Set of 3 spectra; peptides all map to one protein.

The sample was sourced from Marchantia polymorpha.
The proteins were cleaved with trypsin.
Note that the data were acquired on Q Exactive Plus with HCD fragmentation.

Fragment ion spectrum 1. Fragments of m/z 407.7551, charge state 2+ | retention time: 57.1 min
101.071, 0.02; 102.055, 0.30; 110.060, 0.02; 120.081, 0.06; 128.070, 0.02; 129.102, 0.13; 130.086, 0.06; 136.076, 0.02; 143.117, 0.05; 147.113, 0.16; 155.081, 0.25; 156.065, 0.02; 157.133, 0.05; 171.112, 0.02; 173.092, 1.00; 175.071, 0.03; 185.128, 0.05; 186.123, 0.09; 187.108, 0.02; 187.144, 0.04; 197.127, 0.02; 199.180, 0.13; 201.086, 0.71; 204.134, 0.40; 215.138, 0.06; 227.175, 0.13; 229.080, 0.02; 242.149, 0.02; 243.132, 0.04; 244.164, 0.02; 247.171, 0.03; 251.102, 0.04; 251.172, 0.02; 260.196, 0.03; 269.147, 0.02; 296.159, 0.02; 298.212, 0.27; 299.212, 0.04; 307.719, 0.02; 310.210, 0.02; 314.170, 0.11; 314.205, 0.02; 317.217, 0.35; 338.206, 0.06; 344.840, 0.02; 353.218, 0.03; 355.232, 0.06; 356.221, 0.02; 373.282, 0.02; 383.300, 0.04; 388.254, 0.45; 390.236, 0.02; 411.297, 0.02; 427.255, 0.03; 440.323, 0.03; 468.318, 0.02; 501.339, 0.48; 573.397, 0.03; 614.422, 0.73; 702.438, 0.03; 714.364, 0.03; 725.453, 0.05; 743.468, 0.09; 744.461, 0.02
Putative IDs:
- AELLALGK	0.99
Explained peaks:
173.09 a2
614.42 y6
201.09 b2
501.34 y5
388.25 y4
204.13 y2
317.22 y3
102.06 E immonium
298.21 internal-LLA
147.11 y1
227.18 internal-LL
199.18 internal-LL-28
129.10 y1-18
314.17 b3
743.47 y7
186.12 y2-18
355.23 internal-LALG
130.09 y1-17
215.14 internal-EL-28
185.13 internal-LA
157.13 internal-LA-28
143.12 internal-LG-28
725.45 y7-18
243.13 internal-EL
427.26 b4
411.30 internal-LLAL
242.15 internal-ALG
171.11 internal-LG
187.11 y2-17
251.17 y5^2
296.16 b3-18

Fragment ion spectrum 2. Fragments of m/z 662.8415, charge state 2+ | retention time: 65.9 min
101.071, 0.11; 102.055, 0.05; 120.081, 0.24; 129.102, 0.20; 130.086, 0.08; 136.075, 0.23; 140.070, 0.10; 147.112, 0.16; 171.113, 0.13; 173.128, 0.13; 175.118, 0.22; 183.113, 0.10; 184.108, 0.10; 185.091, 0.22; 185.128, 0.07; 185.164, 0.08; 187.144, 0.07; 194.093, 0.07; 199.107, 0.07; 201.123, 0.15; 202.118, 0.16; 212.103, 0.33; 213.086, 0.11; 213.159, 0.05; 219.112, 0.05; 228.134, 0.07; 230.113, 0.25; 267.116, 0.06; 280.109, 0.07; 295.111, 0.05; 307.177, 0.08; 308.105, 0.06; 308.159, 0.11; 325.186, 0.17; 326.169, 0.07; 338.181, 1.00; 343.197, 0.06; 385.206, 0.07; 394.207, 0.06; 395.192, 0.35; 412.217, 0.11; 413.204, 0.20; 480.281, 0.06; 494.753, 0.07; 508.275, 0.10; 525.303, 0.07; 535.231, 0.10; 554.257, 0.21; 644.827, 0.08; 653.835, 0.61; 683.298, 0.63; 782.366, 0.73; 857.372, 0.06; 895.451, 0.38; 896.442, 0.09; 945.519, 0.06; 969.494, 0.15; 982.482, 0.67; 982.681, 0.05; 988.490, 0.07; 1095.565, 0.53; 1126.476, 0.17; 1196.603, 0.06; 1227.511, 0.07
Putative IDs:
- QTLSLVETDYR	0.99
Explained peaks:
338.18 y2
782.37 y6
982.48 y8
683.30 y5
653.84 precursor-18^2
1095.57 y9
895.45 y7
212.10 b2-18
230.11 b2
136.08 Y immonium
175.12 y1
554.26 y4
413.20 b4-17
325.19 b3-18
202.12 a2
969.49 b9-18
201.12 internal-LS
173.13 internal-LS-28
213.09 b2-17
101.07 a1
412.22 b4-18
183.11 internal-LS-18
185.16 internal-LV-28
525.30 b5-18
326.17 b3-17
1196.60 y10
343.20 b3
213.16 internal-LV
102.06 E immonium

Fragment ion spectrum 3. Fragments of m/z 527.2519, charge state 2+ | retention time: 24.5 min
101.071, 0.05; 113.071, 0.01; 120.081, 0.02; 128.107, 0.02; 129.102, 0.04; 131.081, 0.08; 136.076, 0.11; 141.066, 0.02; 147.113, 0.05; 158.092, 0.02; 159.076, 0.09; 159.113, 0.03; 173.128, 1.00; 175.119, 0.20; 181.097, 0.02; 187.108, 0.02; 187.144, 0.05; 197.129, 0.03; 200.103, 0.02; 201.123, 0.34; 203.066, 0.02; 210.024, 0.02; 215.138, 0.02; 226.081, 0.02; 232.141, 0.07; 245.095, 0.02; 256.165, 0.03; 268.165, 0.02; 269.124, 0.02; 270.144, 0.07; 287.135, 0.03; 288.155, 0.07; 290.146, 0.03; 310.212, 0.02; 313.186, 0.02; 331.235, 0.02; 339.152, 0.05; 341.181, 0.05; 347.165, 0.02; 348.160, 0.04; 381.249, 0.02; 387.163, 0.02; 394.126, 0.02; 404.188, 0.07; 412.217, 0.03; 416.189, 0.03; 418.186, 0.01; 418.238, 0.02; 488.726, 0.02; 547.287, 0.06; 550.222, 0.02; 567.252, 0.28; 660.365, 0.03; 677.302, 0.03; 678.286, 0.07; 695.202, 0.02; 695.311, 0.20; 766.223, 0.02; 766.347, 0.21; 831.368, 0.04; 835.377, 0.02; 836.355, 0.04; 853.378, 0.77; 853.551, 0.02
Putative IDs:
- SLSAQYNDR	0.99
Explained peaks:
173.13 a2
853.38 y7
201.12 b2
567.25 y4
766.35 y6
695.31 y5
175.12 y1
136.08 Y immonium
159.08 internal-SA
131.08 internal-SA-28
288.16 b3
678.29 y5-17
404.19 y3
270.14 b3-18
101.07 Q immonium
339.15 y5-18^2
341.18 b4-18
836.36 y7-17
348.16 y5^2
290.15 y2
287.14 internal-SAQ
677.30 y5-18
200.10 internal-AQ
550.22 y4-17
141.07 internal-SA-18
387.16 y3-17
269.12 internal-SAQ-18
158.09 y1-17
418.19 y7-18^2

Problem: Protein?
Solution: CDK5RAP3-like protein (AXG93_1520s1330, A0A176VGC1).

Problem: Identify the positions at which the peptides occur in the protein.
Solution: AELLALGK (182-189), QTLSLVETDYR (394-404), SLSAQYNDR (544-552).

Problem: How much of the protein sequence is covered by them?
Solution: The sequence coverage is 28 of 567 residues, equal to 5%.